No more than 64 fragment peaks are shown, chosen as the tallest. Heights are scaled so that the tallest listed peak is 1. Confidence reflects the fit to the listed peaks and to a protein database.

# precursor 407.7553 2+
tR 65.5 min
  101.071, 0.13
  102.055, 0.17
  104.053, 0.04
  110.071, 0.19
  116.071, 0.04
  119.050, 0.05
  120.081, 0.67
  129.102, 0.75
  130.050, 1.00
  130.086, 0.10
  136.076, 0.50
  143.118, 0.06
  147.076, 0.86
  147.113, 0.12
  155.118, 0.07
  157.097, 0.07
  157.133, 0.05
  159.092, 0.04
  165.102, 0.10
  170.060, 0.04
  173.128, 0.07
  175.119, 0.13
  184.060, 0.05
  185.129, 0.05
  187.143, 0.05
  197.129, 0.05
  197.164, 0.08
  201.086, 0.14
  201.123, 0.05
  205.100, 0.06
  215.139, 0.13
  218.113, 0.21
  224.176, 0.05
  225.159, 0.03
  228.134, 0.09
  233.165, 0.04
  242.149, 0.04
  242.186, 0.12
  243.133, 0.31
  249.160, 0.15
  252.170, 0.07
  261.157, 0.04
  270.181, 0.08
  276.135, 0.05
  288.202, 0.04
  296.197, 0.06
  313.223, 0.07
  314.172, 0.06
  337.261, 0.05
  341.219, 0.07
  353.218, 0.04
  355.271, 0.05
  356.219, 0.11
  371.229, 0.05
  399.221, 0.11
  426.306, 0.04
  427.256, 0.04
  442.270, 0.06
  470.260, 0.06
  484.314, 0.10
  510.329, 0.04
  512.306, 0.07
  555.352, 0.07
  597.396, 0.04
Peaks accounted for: 101.071 is Imm-Q | 102.055 is Imm-E | 130.050 is y1-NH3 | 147.076 is y1 | 201.086 is y2-NH3 | 218.113 is y2 | 224.176 is b2-H2O | 225.159 is b2-NH3 | 242.186 is b2 | 314.172 is y3-NH3 | 337.261 is b3-H2O | 353.218 is int(KLE-H2O) | 355.271 is b3 | 356.219 is int(LEL) | 371.229 is int(KLE) | 427.256 is int(LELA) | 484.314 is b4 | 597.396 is b5
Peptide matches:
#1 LKLELAQ 95%
Modifications: none
Chemical formula: C37H67N9O11
Theoretical neutral mass: 813.4960 Da
Precursor mass error: +0.1 ppm
Cleavages seen: 5 of 6
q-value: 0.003
Measured neutral mass: 813.496 Da
Order taken from the database: L1-K2

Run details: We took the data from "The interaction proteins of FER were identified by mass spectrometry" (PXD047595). The specimen is from Arabidopsis thaliana. Proteolytic enzyme: trypsin. Instrument used: Q Exactive Plus. Fragmentation used: HCD.